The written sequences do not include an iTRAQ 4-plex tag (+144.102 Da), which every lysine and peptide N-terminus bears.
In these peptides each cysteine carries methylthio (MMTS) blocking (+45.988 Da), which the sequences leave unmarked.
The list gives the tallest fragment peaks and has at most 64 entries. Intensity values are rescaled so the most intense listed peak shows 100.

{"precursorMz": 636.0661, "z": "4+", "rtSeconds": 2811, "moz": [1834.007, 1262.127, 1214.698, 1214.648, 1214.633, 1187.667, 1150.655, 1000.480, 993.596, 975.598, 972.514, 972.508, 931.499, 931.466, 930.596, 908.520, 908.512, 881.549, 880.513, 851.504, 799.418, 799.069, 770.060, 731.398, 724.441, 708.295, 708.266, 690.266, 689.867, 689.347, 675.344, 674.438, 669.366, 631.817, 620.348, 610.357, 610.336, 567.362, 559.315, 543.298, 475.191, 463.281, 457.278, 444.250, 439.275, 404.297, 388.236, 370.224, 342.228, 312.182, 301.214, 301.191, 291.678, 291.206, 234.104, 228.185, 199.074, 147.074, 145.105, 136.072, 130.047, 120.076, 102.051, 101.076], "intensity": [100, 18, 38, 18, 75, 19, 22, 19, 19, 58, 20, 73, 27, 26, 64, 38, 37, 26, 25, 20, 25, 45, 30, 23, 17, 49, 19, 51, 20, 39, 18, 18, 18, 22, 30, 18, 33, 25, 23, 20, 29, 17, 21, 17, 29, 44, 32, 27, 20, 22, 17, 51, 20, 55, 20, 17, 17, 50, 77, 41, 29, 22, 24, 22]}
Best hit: RM[+15.9949]PELQGLEYPSKPDFDSQ
P(correct): 0.90
Could also be: nothing close
Modified residues: oxidation on M2 | Molecular formula: C106[13C]6H173N27[15N]2O36S | Precursor error: -4.2 ppm | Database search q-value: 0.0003 | Observed mass: 2540.235 Da | Order not shown by the fragments: M2-G7, P11-K13, P14-D17
Fragment matches:
mz,ion
130.05,y_1-17
147.07,y_1
234.10,y_2
301.21,b_1
543.30,b_8^2+
631.82,p-17^4+
669.37,internal PSKPD
689.35,b_10^2+
690.27,y_6-18
708.30,y_6
770.06,b_17^3+
799.07,b_18^3+
908.51,b_7-64
972.51,b_7
1214.63,b_9
1834.01,b_13

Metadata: The analysed material came from Arabidopsis thaliana. The sample: material: root; fraction: SCX fraction 48. The protease used was trypsin. Tandem mass spectra were obtained on TripleTOF 5600.